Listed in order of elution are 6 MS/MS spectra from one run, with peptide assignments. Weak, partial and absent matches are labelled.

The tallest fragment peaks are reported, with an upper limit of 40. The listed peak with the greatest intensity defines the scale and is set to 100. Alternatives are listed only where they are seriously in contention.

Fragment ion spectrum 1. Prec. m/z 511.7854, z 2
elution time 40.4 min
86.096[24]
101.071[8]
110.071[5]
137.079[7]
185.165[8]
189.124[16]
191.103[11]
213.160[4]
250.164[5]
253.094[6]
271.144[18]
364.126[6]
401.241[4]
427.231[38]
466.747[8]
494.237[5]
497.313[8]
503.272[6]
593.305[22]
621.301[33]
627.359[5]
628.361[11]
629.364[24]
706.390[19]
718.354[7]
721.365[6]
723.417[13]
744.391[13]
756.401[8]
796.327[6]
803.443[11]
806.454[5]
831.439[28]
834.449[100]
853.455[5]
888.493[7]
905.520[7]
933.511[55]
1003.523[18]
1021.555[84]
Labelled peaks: 189.124 [y(2)], 213.160 [b(2)], 593.305 [b(5)], 706.390 [b(6)], 834.449 [b(7)], 933.511 [b(8)], 185.165 [a(2)], 806.454 [a(7)], 905.520 [a(8)], 503.272 [precursor-NH3++], 494.237 [QHDL internal], 86.096 [imm(L/I)], 101.071 [imm(Q)], 110.071 [imm(H)]
Ranking:
  LVQHDLQVA 0.90
Modifications: none
Precursor mass error: +0.6 ppm
Protein match: Coiled-coil domain-containing protein 50 (CCDC50, Q8IVM0)

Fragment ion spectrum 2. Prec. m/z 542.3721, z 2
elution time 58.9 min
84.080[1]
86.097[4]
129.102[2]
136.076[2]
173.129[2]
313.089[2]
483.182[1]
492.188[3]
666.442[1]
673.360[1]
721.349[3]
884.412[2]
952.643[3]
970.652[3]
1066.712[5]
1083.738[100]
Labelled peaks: -
Ranking: unidentified

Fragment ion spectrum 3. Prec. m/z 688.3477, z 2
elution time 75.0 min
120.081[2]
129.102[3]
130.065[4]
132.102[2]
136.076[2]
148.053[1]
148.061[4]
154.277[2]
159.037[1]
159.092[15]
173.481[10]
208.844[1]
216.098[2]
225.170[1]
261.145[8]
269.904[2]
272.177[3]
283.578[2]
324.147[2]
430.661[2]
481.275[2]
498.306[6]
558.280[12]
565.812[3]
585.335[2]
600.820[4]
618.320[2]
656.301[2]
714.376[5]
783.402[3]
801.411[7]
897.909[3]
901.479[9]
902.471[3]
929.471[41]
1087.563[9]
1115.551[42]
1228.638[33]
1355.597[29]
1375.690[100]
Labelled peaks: 148.061 [y(1)], 261.145 [y(2)], 498.306 [b(4)], 585.335 [b(5)], 714.376 [b(6)], 801.411 [b(7)], 929.471 [b(8)], 1115.551 [b(9)], 558.280 [b(9)++], 1228.638 [b(10)], 481.275 [b(4)-NH3], 783.402 [b(7)-H2O], 901.479 [a(8)], 1087.563 [a(9)], 1375.690 [precursor], 216.098 [SQ internal], 159.092 [imm(W)]
Ranking:
  RLLDSESQWLE 0.99
Modifications: none
Precursor mass error: +2.1 ppm
Protein match: Palmitoyltransferase ZDHHC20 (ZDHHC20, Q5W0Z9)

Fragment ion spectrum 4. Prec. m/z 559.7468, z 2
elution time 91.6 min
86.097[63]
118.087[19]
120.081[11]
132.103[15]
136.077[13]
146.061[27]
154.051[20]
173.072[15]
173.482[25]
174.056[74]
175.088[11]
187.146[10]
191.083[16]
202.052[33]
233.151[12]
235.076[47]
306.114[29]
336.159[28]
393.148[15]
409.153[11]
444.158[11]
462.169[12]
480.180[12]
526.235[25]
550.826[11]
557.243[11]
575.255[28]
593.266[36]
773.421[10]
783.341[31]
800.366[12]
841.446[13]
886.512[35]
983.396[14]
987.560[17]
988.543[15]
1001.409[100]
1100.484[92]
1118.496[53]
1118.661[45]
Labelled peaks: -
Ranking: not identified

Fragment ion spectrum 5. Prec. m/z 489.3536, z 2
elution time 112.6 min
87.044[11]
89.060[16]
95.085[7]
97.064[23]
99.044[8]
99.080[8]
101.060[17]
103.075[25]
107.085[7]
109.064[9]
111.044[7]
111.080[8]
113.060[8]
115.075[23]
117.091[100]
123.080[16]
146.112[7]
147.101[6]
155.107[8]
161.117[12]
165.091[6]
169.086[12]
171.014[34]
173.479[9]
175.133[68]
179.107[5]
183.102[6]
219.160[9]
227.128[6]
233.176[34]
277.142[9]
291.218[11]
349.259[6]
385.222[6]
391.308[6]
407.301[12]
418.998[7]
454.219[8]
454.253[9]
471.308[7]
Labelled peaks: -
Ranking: unidentified

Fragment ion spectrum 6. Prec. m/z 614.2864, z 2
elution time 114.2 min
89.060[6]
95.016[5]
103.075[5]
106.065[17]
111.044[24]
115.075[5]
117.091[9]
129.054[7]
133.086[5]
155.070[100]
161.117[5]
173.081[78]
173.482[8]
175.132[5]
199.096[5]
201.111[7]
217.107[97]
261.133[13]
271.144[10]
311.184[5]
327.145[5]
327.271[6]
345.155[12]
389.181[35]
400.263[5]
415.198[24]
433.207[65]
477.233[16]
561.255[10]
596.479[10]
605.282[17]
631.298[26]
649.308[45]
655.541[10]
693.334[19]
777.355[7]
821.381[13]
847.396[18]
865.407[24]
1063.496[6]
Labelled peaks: -
Ranking: unassigned

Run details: The sample originates from Homo sapiens. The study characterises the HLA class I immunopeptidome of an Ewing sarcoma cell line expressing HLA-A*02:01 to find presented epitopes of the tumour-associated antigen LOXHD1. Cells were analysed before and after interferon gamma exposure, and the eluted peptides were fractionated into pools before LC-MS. Recorded for this sample: run type: fraction series; strain: SK-N-MC expressing HLA-A*02:01; material: cells; health: Ewing sarcoma; treatment: untreated; extract: HLA class I peptides (bb7.2 immunoprecipitation); fraction: 4. No protease digestion was performed before the peptides were measured. Instrument used: Orbitrap Fusion.